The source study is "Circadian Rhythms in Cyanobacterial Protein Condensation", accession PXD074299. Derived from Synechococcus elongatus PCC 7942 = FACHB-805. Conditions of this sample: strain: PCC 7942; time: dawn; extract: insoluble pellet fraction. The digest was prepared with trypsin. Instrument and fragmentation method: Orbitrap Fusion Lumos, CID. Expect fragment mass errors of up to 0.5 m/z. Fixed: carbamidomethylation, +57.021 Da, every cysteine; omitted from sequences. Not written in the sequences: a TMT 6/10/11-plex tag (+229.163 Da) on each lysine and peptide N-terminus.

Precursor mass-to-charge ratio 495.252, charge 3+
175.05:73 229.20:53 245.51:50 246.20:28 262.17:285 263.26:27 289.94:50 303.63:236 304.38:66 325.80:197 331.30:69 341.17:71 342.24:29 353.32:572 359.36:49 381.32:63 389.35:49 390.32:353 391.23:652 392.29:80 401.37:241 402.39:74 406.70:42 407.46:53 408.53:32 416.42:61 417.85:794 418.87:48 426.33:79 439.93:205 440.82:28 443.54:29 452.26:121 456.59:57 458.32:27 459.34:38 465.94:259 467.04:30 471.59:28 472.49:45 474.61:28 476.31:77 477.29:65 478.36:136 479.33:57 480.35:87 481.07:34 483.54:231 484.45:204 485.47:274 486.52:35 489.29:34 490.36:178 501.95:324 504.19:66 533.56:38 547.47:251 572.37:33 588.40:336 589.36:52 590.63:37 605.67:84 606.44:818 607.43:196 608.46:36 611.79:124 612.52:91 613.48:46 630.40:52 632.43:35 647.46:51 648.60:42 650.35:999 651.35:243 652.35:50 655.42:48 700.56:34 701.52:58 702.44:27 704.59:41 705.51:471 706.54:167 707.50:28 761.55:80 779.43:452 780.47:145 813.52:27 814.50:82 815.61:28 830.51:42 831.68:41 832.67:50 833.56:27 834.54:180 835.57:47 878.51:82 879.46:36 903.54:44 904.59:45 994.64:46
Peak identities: 262.17: y2, 391.23: y3, 490.36: y4, 650.35: y5, 325.80: y5^2, 779.43: y6, 390.32: y6^2, 878.51: y7, 439.93: y7^2, 331.30: b1, 478.36: b2, 606.44: b3, 705.51: b4, 353.32: b4^2, 834.54: b5, 417.85: b5^2, 994.64: b6, 547.47: b7^2, 611.79: b8^2, 588.40: b3-H2O, 392.29: y3 iso1, 479.33: b2 iso1, 607.43: b3 iso1, 651.35: y5 iso1, 706.54: b4 iso1, 780.47: y6 iso1, 835.57: b5 iso1, 879.46: y7 iso1
Sequence: TFQVECVESR (99%)
Modified residues: only the fixed ones | Calculated mass: 1482.7340 Da | Cleavages seen: 8 of 9 | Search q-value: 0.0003 | Residues whose order the peaks leave open: S9-R10